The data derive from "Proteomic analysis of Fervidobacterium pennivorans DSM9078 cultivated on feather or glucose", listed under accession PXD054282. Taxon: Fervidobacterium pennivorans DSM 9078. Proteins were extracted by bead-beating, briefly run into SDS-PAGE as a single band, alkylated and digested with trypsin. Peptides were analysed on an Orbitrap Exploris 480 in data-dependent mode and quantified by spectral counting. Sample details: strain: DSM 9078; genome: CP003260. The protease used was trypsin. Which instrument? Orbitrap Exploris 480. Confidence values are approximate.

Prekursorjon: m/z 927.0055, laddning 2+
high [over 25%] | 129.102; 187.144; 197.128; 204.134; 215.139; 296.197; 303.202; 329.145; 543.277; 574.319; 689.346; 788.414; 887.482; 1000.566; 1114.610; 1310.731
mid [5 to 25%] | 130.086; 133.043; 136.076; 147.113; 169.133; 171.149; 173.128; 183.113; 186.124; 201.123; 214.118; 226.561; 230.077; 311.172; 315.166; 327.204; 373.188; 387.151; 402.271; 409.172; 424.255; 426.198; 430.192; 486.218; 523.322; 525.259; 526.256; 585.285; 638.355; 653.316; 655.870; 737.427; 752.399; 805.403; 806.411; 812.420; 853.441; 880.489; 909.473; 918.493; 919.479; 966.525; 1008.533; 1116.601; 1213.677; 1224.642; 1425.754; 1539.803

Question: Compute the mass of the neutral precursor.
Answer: By the relation M = (m/z − 1.00728) × 2, M is 1851.996 Da.

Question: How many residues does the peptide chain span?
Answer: Its length is 18 residues.

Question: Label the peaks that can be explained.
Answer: 147.11 = y1, 204.13 = y2, 303.20 = y3, 402.27 = y4, 574.32 = y6, 689.35 = y7, 788.41 = y8, 887.48 = y9, 1000.57 = y10, 1114.61 = y11, 1213.68 = y12, 1310.73 = y13, 655.87 = y13++, 1425.75 = y14, 1539.80 = y15, 215.14 = b2, 543.28 = b5, 853.44 = b8, 966.53 = b9, 129.10 = y1-H2O, 130.09 = y1-NH3, 186.12 = y2-H2O, 197.13 = b2-H2O, 296.20 = b3-H2O, 526.26 = b5-NH3, 187.14 = a2, 918.49 = precursor-NH3++, 173.13 = internal TV-CO, 183.11 = internal TV-H2O, 201.12 = internal TV, 214.12 = internal VN, 230.08 = internal ND, 311.17 = internal PVN, 315.17 = internal TVN, 327.20 = internal VNL, 329.15 = internal VND, 387.15 = internal VDGD, 424.26 = internal PVNL, 426.20 = internal VNDP, 430.19 = internal TVND, 523.32 = internal PVNLV

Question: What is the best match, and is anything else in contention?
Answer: ITVNDPVNLVVDGDVVGK (very high)

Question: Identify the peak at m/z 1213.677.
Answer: Peak m/z 1213.677 -> y12: the last 12 residues (VNLVVDGDVVGK), charge 1+.

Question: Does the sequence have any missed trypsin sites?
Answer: No, none.